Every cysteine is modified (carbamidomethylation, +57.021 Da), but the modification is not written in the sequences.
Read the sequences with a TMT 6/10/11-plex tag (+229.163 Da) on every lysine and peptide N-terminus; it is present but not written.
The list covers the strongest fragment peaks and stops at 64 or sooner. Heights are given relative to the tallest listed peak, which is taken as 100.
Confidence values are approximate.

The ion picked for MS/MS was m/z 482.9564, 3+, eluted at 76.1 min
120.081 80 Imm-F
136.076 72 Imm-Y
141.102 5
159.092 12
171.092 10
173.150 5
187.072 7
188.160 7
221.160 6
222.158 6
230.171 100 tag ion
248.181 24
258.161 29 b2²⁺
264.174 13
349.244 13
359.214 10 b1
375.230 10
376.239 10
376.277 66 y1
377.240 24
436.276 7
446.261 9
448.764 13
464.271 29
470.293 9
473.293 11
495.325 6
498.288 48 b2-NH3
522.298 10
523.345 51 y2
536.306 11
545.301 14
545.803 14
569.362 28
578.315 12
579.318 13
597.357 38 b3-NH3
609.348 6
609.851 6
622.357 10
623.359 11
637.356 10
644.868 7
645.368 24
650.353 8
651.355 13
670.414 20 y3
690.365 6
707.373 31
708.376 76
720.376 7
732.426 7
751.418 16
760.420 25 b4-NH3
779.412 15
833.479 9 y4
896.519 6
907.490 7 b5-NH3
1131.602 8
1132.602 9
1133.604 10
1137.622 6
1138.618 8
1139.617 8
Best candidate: ERVYFFK (99%)
Formula: C65[13C]8H109N13[15N]2O15; Precursor error: +2.6 ppm; Share of listed intensity explained: 46%; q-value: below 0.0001; Measured neutral mass: 1445.847 Da; Stretches of unproven order: none

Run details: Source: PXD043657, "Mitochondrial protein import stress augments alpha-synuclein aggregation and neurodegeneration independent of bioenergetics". This one is from Mus musculus. Sample conditions: material: spinal cord, Triton X-100 insoluble fraction; extract: 0.5% Triton X-100 insoluble fraction. Digestion protease: trypsin. Spectrometer: Orbitrap Fusion Lumos.